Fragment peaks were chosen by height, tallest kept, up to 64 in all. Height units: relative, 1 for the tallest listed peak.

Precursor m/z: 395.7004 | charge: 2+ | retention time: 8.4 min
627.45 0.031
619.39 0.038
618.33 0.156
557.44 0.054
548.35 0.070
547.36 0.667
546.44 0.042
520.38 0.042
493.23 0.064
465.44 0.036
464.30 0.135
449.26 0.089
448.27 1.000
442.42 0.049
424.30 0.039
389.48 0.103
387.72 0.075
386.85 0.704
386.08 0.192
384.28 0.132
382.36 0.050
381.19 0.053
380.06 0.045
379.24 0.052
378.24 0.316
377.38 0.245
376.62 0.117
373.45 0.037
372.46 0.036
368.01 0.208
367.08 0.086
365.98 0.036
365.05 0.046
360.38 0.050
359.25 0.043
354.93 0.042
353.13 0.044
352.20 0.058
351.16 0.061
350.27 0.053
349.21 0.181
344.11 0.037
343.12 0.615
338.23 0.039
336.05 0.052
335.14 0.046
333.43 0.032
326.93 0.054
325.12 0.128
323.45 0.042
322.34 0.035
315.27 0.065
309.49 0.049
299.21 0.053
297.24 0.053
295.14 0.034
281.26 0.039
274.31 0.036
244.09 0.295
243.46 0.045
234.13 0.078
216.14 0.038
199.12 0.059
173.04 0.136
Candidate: DGAVVDSK (prob. 99%)
Formula: C32H55N9O14
Share of listed intensity explained: 56%
Backbone bonds with an ion: 5 of 7
Precursor neutral mass: 789.386 Da
Explained peaks: 173.04 b2, 234.13 y2, 244.09 b3, 325.12 b4-H2O, 343.12 b4, 349.21 y3, 350.27 y3 iso1, 386.85 precursor-H2O++, 424.30 b5-H2O, 448.27 y4, 449.26 y4 iso1, 547.36 y5, 548.35 y5 iso1, 618.33 y6, 619.39 y6 iso1

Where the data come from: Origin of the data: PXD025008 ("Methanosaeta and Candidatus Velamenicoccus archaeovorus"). Recorded for this sample: run type: fraction series; organism: Methanosaeta and Candidatus Velamenicoccus archaeovorus (enrichment culture); material: cells; medium: methanogenic medium with limonene as carbon source; extract: 10 000 S pellet (10kS cells); fraction: gel slice 02. Digestion protease: trypsin. Mass spectrometer: LTQ Orbitrap Velos. Fragmentation method: CID. Fragments were measured at unit resolution, so match them within 0.5 m/z.